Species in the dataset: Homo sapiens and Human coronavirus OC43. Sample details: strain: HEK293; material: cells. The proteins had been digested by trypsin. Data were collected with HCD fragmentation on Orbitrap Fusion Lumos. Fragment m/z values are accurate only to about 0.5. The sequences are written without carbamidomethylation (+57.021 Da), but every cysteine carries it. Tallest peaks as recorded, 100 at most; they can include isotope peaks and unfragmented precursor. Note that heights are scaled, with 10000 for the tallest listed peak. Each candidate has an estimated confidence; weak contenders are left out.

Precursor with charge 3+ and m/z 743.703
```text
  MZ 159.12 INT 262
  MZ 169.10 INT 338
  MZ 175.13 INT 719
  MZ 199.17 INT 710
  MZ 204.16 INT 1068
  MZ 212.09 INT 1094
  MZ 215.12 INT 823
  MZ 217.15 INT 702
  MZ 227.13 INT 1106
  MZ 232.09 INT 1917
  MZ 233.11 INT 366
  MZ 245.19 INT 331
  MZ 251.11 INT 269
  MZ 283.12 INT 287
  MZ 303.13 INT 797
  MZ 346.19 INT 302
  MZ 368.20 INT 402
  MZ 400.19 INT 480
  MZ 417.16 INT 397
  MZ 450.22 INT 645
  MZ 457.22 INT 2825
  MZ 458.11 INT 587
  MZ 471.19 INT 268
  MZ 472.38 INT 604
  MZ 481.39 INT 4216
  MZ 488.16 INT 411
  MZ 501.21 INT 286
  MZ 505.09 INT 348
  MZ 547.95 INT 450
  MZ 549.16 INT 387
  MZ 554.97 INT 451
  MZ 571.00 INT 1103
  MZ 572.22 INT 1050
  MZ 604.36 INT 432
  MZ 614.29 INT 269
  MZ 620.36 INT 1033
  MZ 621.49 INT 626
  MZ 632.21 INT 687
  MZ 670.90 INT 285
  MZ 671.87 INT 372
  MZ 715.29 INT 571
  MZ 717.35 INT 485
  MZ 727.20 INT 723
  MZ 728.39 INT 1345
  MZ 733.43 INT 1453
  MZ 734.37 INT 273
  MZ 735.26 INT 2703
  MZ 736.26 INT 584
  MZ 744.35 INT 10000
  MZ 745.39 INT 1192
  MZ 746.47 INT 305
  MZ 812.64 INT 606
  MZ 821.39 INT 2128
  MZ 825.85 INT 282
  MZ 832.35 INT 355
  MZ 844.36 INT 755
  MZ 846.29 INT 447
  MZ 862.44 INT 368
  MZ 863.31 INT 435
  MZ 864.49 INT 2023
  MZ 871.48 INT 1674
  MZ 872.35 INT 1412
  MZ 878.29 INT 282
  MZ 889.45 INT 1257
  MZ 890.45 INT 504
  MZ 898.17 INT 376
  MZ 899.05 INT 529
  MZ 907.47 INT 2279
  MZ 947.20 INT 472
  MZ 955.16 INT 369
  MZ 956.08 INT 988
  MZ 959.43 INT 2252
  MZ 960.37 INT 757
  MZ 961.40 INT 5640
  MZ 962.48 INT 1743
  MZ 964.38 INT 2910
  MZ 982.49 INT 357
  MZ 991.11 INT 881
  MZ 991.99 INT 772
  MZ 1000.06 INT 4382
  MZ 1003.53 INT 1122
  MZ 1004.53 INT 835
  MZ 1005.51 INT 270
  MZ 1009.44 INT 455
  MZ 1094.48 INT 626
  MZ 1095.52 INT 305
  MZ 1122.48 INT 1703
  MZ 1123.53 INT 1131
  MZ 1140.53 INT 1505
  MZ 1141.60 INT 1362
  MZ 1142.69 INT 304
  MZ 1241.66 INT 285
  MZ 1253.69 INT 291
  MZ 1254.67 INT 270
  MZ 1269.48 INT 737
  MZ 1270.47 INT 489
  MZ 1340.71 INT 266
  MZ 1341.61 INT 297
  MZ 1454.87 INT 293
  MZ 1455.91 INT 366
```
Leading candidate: ACANATWNSIHNGVIAVFQR
P(correct): 99%
PTMs: only the fixed ones
Molecular formula: C97H149N31O28S
Monoisotopic mass: 2228.0909 Da
Matched intensity: 31%
Bonds covered: 13 of 19
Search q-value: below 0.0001
Neutral mass: 2228.087 Da
Peak assignments: imm(W) 159.12, y1 175.13, a2 204.16, b2 232.09, b4-NH3 400.19, b4 417.16, y3 450.22, b5-NH3 471.19, b5 488.16, y10++ 571.00, y5 620.36, y13++ 728.39, y6 733.43, y6 13C 734.37, y14++ 821.39, y15-H2O++ 862.44, y15++ or y8-H2O 871.48, y8 889.45, y16++ 907.47, b9-NH3 959.43, b9-NH3 13C 960.37, y17++ or b18++ 964.38, y9 1003.53, y9 13C 1004.53, y10 1140.53, y10 13C 1141.60, y11 1253.69, y11 13C 1254.67, y13 1454.87